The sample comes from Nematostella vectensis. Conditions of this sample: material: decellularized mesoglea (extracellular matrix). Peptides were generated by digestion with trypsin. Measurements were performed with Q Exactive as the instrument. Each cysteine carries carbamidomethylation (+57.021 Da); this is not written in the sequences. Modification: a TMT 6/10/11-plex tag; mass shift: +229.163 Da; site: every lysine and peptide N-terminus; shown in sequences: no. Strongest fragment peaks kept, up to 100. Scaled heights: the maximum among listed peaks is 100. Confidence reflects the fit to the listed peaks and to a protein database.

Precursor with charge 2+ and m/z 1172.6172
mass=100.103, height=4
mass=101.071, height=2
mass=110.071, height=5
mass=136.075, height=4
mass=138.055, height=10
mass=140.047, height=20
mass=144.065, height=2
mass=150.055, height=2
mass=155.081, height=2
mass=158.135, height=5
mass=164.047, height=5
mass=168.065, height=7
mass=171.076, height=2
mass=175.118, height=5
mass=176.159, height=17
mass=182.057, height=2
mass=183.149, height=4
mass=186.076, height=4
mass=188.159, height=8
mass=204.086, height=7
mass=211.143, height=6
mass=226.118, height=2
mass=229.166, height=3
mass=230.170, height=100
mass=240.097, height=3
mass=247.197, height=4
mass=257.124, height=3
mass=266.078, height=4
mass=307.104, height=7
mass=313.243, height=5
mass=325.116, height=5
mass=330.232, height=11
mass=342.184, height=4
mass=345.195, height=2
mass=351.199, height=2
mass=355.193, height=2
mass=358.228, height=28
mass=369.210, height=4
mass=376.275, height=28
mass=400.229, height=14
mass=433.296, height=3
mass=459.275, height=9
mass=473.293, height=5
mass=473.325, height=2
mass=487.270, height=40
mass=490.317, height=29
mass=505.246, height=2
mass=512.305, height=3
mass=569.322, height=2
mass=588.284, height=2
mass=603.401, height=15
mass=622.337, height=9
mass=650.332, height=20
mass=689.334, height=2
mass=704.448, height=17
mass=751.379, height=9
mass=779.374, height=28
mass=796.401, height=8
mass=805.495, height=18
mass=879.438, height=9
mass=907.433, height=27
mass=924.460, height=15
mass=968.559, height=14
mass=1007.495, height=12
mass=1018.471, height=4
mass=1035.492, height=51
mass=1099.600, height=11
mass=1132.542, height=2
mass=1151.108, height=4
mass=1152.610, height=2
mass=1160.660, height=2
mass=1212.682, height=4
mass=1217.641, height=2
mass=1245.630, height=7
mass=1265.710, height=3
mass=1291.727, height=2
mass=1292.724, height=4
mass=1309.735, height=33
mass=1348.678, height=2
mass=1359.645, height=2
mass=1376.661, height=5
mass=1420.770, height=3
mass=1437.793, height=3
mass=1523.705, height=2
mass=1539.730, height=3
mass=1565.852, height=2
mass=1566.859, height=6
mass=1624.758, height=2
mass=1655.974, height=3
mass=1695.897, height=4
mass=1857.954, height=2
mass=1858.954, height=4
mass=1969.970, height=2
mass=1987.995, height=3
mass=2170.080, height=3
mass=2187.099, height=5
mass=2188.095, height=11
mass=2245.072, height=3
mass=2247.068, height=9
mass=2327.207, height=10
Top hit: QEYEQQPLMYTTLNK
Conf.: confident, 99%
Runners-up: none in contention
Mods: only the fixed ones; Chemical formula: C99[13C]8H168N22[15N]2O32S; Explained intensity: 68%; Bond coverage: 14 of 14; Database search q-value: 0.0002; Protein: Mitochondrial Rho GTPase (NEMVEDRAFT_v1g113475, A7SCK4); Order not shown by the fragments: none
Peaks accounted for: imm(Q) = 101.071, imm(Y) = 136.075, int(PL-CO) = 183.149, int(PL) = 211.143, int(QP) = 226.118, intact tag = 230.170, int(QQ) = 257.124, a1 = 330.232, int(PLM) = 342.184, b1 = 358.228, y1 = 376.275, a2 = 459.275, y2-NH3 = 473.293, b2 = 487.270, y2 = 490.317, int(PLMY) = 505.246, y3 = 603.401, a3 = 622.337, b3 = 650.332, y4 = 704.448, a4 = 751.379, b4 = 779.374, y5 = 805.495, a5 = 879.438, b5 = 907.433, y6 = 968.559, a6 = 1007.495, b6-NH3 = 1018.471, b6 = 1035.492, y7 = 1099.600, b7 = 1132.542, y8 = 1212.682, b8 = 1245.630, y9-H2O = 1291.727, y9 = 1309.735, a9 = 1348.678, b9-NH3 = 1359.645, b9 = 1376.661, y10-NH3 = 1420.770, y10 = 1437.793, b10 = 1539.730, y11 = 1565.852, y13 = 1857.954, y13 isotope = 1858.954, y14-NH3 = 1969.970